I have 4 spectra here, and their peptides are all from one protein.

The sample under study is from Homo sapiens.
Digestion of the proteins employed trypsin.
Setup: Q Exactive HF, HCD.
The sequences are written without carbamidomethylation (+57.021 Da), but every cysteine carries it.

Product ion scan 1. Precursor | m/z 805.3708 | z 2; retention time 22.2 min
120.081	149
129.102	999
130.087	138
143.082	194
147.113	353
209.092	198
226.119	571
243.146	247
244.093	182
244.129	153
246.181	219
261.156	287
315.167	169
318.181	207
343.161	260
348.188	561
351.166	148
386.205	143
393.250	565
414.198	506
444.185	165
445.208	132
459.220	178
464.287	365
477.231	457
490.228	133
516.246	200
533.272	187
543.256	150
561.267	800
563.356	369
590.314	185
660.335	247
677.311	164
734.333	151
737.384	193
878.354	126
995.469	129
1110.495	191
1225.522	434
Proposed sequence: [+43.0058]-VNKDDEEFIESNK, probability 90%
Assigned peaks: 129.102 -> y1-H2O | 348.188 -> y3 | 477.231 -> y4 | 1225.522 -> y10 | 147.113 -> y1 | 261.156 -> y2 | 243.146 -> y2-H2O | 143.082 -> b1 | 737.384 -> y6 | 1110.495 -> y9 | 590.314 -> y5 | 459.220 -> y4-H2O | 677.311 -> y11^2+ | 244.129 -> y2-NH3 | 734.333 -> y12^2+ | 120.081 -> Imm-F | 130.087 -> y1-NH3 | 995.469 -> y8

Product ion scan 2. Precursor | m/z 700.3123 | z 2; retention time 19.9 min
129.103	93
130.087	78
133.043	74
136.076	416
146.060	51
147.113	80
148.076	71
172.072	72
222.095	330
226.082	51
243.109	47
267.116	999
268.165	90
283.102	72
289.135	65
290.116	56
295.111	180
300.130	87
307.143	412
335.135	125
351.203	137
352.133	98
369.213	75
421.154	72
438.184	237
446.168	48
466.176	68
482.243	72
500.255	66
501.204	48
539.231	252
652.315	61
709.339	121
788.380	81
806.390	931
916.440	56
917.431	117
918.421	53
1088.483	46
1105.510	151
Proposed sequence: MYGNQPGLTMCK, probability 99%
Assigned peaks: 267.116 -> a2 | 806.390 -> y7 | 136.076 -> Imm-Y | 307.143 -> y2 | 539.231 -> y4 | 438.184 -> y3 | 295.111 -> b2 | 1105.510 -> y10 | 335.135 -> internal-YGN | 709.339 -> y6 | 352.133 -> b3 | 129.103 -> y1-H2O | 268.165 -> internal-PGL | 300.130 -> internal-GNQ | 788.380 -> y7-H2O | 147.113 -> y1 | 130.087 -> y1-NH3 | 369.213 -> internal-PGLT | 133.043 -> Imm-C(cam) | 421.154 -> y3-NH3 | 172.072 -> internal-GN | 466.176 -> b4 | 500.255 -> internal-PGLTM | 289.135 -> y2-H2O | 652.315 -> y5 | 290.116 -> y2-NH3 | 916.440 -> y8-H2O | 243.109 -> internal-NQ | 1088.483 -> y10-NH3

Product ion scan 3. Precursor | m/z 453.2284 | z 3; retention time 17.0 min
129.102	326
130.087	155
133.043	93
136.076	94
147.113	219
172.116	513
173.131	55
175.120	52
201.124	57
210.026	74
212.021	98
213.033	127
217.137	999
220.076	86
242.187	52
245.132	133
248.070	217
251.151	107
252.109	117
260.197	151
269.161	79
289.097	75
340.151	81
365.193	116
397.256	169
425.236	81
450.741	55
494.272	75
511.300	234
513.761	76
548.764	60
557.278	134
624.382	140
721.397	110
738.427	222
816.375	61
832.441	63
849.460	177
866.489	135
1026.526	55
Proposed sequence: MLSCQNLNHLK, probability 99%
Assigned peaks: 217.137 -> a2 | 129.102 -> y1-H2O | 511.300 -> y4 | 738.427 -> y6 | 147.113 -> y1 | 248.070 -> internal-SC | 849.460 -> y7-NH3 | 397.256 -> y3 | 130.087 -> y1-NH3 | 260.197 -> y2 | 624.382 -> y5 | 866.489 -> y7 | 557.278 -> y9^2+ | 245.132 -> b2 | 252.109 -> internal-NH | 365.193 -> internal-LNH | 721.397 -> y6-NH3 | 251.151 -> internal-HL | 133.043 -> Imm-C(cam) | 220.076 -> internal-SC-CO | 425.236 -> y7-NH3^2+ | 513.761 -> y8^2+ | 289.097 -> internal-CQ | 494.272 -> y4-NH3 | 548.764 -> y9-NH3^2+ | 201.124 -> internal-LS | 1026.526 -> y8 | 242.187 -> y2-H2O

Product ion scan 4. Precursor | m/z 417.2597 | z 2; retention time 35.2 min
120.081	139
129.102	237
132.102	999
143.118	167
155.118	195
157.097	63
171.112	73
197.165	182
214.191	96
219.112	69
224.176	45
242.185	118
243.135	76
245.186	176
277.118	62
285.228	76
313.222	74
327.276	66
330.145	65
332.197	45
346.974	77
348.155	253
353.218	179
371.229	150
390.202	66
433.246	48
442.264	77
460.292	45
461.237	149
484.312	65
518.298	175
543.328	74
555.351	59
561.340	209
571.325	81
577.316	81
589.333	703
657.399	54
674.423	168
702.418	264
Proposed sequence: KLEFALL, probability 98%
Assigned peaks: 132.102 -> y1 | 589.333 -> b5 | 702.418 -> b6 | 348.155 -> internal-EFA | 561.340 -> a5 | 353.218 -> b3-H2O | 245.186 -> y2 | 518.298 -> b4 | 674.423 -> a6 | 371.229 -> b3 | 461.237 -> internal-LEFA | 120.081 -> Imm-F | 242.185 -> b2 | 214.191 -> a2 | 571.325 -> b5-H2O | 243.135 -> internal-LE | 219.112 -> internal-FA | 390.202 -> internal-LEF | 330.145 -> internal-EFA-H2O | 277.118 -> internal-EF | 332.197 -> internal-FAL | 224.176 -> b2-H2O

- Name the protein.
  Ceruloplasmin (CP, P00450).

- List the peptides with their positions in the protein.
  MLSCQNLNHLK (335-345), MYGNQPGLTMCK (627-638), KLEFALL (913-919), VNKDDEEFIESNK (945-957).

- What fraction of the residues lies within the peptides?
  4%, that is 43 of 1065 residues.